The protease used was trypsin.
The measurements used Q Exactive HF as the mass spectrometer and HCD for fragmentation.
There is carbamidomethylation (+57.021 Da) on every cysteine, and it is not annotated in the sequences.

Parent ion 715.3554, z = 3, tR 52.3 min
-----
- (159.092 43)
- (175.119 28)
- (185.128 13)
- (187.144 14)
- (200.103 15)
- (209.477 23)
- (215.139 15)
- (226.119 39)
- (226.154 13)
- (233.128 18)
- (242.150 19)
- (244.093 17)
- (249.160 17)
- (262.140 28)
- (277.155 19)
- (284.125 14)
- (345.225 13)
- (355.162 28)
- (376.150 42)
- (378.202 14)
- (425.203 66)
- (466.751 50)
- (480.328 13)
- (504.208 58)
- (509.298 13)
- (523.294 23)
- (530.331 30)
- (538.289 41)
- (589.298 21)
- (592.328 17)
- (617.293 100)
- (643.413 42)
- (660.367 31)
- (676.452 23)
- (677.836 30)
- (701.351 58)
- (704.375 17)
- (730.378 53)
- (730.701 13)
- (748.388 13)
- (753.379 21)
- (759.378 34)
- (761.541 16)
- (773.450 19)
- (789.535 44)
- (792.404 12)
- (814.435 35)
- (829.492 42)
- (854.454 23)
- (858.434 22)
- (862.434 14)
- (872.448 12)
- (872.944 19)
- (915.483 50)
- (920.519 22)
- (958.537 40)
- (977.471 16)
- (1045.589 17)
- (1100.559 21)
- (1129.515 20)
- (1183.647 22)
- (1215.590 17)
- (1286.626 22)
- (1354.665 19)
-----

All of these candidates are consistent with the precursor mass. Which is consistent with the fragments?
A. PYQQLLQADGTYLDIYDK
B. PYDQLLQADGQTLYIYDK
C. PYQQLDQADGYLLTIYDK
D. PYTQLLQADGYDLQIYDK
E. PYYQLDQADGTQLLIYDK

Answer: B
In terms of matched b and y ions, the counts are 4 for A, 14 for B, 3 for C, 4 for D and 3 for E.

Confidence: confident
Peak labels: y2 (262.140) | y3 (425.203) | y4 (538.289) | y5 (701.351) | y6 (814.435) | y7 (915.483) | y9 (1100.559) | y10 (1215.590) | y11 (1286.626) | b3 (376.150) | b4 (504.208) | b5 (617.293) | b6 (730.378) | b7 (858.434) | a2 (233.128) | a5 (589.298) | internal-ADG (244.093) | internal-TLY (378.202)